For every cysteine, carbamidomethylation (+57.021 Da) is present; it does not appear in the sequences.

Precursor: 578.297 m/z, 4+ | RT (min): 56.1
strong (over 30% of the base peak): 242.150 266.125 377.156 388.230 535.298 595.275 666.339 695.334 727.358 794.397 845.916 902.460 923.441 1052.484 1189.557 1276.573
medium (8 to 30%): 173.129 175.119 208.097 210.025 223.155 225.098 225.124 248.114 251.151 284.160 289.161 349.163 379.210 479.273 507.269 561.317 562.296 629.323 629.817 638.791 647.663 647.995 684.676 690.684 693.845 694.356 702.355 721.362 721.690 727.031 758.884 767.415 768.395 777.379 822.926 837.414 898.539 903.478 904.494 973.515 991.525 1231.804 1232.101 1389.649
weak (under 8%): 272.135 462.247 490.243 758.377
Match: LQGAHLTSILSHEEQMFVNR (0.99)
Theoretical neutral mass: 2309.1586 Da | Backbone bonds with an ion: 15 of 19 | Protein: Versican core protein (VCAN, P13611) | Position in protein: 3199-3218 | Organism: Homo sapiens | Stretches of unproven order: L1-Q2, G3-A4, T7-I9
Identified fragments: 175.12 is y1 | 289.16 is y2 | 388.23 is y3 | 535.30 is y4 | 666.34 is y5 | 794.40 is y6 | 923.44 is y7 | 1052.48 is y8 | 1189.56 is y9 | 595.28 is y9 2+ | 1276.57 is y10 | 638.79 is y10 2+ | 1389.65 is y11 | 695.33 is y11 2+ | 845.92 is y14 2+ | 902.46 is y15 2+ | 647.66 is y16 3+ | 242.15 is b2 | 507.27 is b5 | 561.32 is b11 2+ | 758.88 is b14 2+ | 822.93 is b15 2+ | 272.14 is y2-NH3 | 777.38 is y6-NH3 | 225.12 is b2-NH3 | 490.24 is b5-NH3 | 904.49 is b9-NH3 | 479.27 is a5 | 223.16 is internal HL-CO | 225.10 is internal SH | 251.15 is internal HL | 266.13 is internal GAH | 379.21 is internal GAHL | 648.00 is y16 3+ isotope

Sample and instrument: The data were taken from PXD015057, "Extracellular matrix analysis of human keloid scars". Taxon: Homo sapiens. Conditions of this sample: material: dermis (de-epithelialized skin); extract: 0.5 M sodium chloride (loosely bound ECM fraction). Peptides were produced with trypsin as the protease. The measurements were made on Q Exactive.